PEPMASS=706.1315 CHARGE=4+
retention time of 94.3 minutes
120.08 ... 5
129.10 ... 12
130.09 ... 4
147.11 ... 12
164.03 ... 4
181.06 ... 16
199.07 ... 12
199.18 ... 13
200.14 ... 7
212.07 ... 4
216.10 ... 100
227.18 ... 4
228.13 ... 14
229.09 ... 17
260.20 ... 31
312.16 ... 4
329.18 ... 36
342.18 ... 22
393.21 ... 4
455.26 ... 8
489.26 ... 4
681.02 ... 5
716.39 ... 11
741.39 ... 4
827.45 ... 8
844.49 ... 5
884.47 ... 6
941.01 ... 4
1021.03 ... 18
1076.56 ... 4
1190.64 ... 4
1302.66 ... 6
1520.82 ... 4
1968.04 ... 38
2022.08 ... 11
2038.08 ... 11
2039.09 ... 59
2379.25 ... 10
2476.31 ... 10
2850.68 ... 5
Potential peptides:
1) SQLLNNIASLNHTLSEEIKNINDIK [99%]
Modified residues: none | Matched intensity: 82% | Bonds covered: 13 of 24 | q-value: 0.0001 | Observed mass: 2820.497 Da
Ions assigned:
216.10 → b2
2039.09 → y18
1968.04 → y17
329.18 → b3
260.20 → y2
342.18 → internal LNN
229.09 → internal NN
228.13 → internal LN
199.18 → internal LL-CO
129.10 → y1-H2O
199.07 → b2-NH3
147.11 → y1
716.39 → y6
2022.08 → y18-NH3
2476.31 → y22-NH3
827.45 → y14++
455.26 → internal LLNN
200.14 → internal LN-CO
884.47 → y15++
844.49 → y7
1190.64 → y21++
227.18 → internal LL
941.01 → y16++
489.26 → y4
130.09 → y1-NH3
312.16 → b3-NH3

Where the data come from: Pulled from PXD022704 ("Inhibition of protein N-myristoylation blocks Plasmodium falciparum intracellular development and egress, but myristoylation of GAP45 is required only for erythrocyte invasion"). The sample derives from Plasmodium falciparum 3D7. Protein cleavage by trypsin. Note that the instrument was Q Exactive.